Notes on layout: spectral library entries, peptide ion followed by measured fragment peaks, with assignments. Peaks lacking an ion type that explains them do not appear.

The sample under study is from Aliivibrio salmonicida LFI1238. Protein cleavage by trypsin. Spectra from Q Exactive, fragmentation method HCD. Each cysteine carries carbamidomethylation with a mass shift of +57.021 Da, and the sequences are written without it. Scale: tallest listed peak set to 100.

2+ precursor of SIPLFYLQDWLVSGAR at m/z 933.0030
136.076 : 8 [Imm-Y]; 173.129 : 32 [a2]; 175.119 : 14 [y1]; 183.149 : 80 [int(IP-CO)]; 201.123 : 12 [b2]
211.144 : 100 [int(IP)]; 261.160 : 4 [int(LF)]; 280.166 : 7 [b3-H2O]; 283.144 : 13 [int(FY-CO)]; 298.176 : 12 [b3]
303.178 : 12 [y3]; 311.139 : 12 [int(FY)]; 358.212 : 56 [int(PLF)]; 373.183 : 4 [y4-NH3]; 390.209 : 34 [y4]
393.249 : 6 [b4-H2O]; 411.260 : 4 [b4]; 424.223 : 6 [int(LFY)]; 489.278 : 21 [y5]; 521.276 : 22 [int(PLFY)]
540.319 : 6 [b5-H2O]; 602.362 : 16 [y6]; 634.360 : 9 [int(PLFYL)]; 762.421 : 4 [int(PLFYLQ)]; 788.441 : 45 [y7]
832.943 : 5 [y14²⁺]; 903.468 : 33 [y8]; 1014.506 : 8 [y9-NH3]; 1031.527 : 54 [y9]; 1144.611 : 49 [y10]
1307.675 : 54 [y11]; 1454.743 : 36 [y12]; 1567.832 : 6 [y13]; 1664.882 : 7 [y14]
P(correct): 0.99

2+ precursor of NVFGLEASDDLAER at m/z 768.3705
120.081 : 38 [Imm-F]; 143.118 : 4 [int(GL-CO)]; 171.113 : 5 [int(GL)]; 175.119 : 16 [y1]; 177.102 : 3 [int(FG-CO)]
186.124 : 100 [a2]; 205.097 : 12 [int(FG)]; 214.118 : 48 [b2]; 215.138 : 3 [int(LE-CO)]; 243.134 : 5 [int(LE)]
300.155 : 3 [int(GLE)]; 304.162 : 5 [y2]; 318.181 : 5 [int(FGL)]; 343.177 : 4 [b3-H2O]; 361.186 : 14 [b3]
375.198 : 6 [y3]; 418.208 : 7 [b4]; 447.224 : 3 [int(FGLE)]; 488.282 : 17 [y4]; 603.309 : 12 [y5]
718.335 : 6 [y6]; 805.368 : 21 [y7]; 876.405 : 30 [y8]; 987.437 : 6 [y9-H2O]; 1005.447 : 27 [y9]
1118.532 : 7 [y10]; 1175.554 : 22 [y11]; 1322.622 : 16 [y12]
P(correct): 0.99

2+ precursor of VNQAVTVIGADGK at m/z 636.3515
101.071 : 21 [Imm-Q]; 129.102 : 100 [y1-H2O]; 130.086 : 12 [y1-NH3]; 147.113 : 23 [y1]; 186.124 : 7 [a2]
187.108 : 5 [y2-NH3]; 197.092 : 8 [b2-NH3]; 204.134 : 15 [y2]; 214.118 : 15 [b2]; 314.145 : 6 [int(NQA)]
319.161 : 6 [y3]; 325.150 : 6 [b3-NH3]; 342.176 : 10 [b3]; 396.188 : 7 [b4-NH3]; 413.214 : 10 [b4]
447.219 : 19 [y5]; 560.304 : 16 [y6]; 659.371 : 8 [y7]; 760.419 : 19 [y8]; 859.486 : 11 [y9]
930.528 : 7 [y10]
P(correct): 0.99

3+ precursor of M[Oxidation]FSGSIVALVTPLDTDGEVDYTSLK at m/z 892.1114
201.124 : 35 [int(SI)]; 211.144 : 58 [int(PL)]; 267.116 : 53 [a2]; 295.111 : 50 [b2]; 326.171 : 84 [int(PLD)]
347.229 : 39 [y3]; 427.219 : 42 [int(TPLD)]; 448.277 : 35 [y4]; 542.247 : 31 [int(PLDTD)]; 611.340 : 43 [y5]
639.283 : 26 [b6]; 726.367 : 50 [y6]; 738.350 : 32 [b7]; 776.871 : 42 [y14²⁺]; 791.375 : 37 [b8-H2O]
809.386 : 78 [b8]; 825.435 : 31 [y7]; 922.468 : 29 [b9]; 1011.501 : 65 [y9]; 1126.528 : 40 [y10]
1227.572 : 44 [y11]; 1342.602 : 62 [y12]; 1552.738 : 100 [y14]; 1653.784 : 25 [y15]
P(correct): 0.99

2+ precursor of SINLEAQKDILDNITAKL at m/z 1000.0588
173.129 : 61 [a2]; 183.113 : 17 [b2-H2O]; 200.103 : 14 [int(AQ)]; 200.139 : 68 [int(AK)]; 201.123 : 47 [b2]
228.134 : 50 [int(IN)]; 260.197 : 68 [y2]; 301.187 : 14 [int(TAK)]; 315.166 : 100 [b3]; 331.234 : 27 [y3]
343.161 : 18 [int(LDN)]; 357.177 : 25 [int(NLE)]; 400.256 : 14 [a4]; 428.251 : 29 [b4]; 432.282 : 37 [y4]
557.294 : 15 [b5]; 659.409 : 19 [y6]; 887.520 : 11 [y8]; 1112.596 : 21 [b10]; 1115.633 : 15 [y10]
1243.728 : 14 [y11]; 1340.708 : 13 [b12]; 1442.822 : 15 [y13]
P(correct): 0.99